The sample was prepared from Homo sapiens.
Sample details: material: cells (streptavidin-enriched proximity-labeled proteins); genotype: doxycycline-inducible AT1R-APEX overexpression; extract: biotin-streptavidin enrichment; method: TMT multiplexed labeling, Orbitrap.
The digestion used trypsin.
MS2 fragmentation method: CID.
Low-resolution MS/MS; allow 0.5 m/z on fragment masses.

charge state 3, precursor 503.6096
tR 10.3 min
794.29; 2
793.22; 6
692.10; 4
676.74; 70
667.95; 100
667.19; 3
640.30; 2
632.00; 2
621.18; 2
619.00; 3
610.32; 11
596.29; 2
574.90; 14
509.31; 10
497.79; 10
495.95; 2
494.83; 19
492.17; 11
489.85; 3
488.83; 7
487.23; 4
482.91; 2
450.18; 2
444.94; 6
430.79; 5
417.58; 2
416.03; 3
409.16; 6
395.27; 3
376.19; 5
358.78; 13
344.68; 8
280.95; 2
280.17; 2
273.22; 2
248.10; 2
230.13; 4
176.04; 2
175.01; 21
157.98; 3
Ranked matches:
1. (+229.16)-K(+229.16)ETAEMADR (99%)
PTMs: a TMT 6/10/11-plex tag on the N-terminus and a TMT 6/10/11-plex tag on K1; Formula: C57[13C]8H111N15[15N]2O21S; Calculated monoisotopic mass: 1507.8070 Da; Cleavages seen: 7 of 8; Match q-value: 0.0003; From protein: Ras-associated and pleckstrin homology domains-containing protein 1 (RAPH1, Q70E73); Species: Homo sapiens; Precursor neutral mass: 1507.807 Da
Assigned peaks:
| m/z | ion |
|---|---|
| 667.95 | b8 2+ |
| 175.01 | y1 |
| 574.90 | b6 2+ |
| 358.78 | b2 2+ |
| 610.32 | b7 2+ |
| 492.17 | y4 |
| 497.79 | p-H2O 3+ |
| 509.31 | b5 2+ |
| 793.22 | y7 |
| 692.10 | y6 |
| 157.98 | y1-NH3 |
| 621.18 | y5 |
| 794.29 | y7 isotope |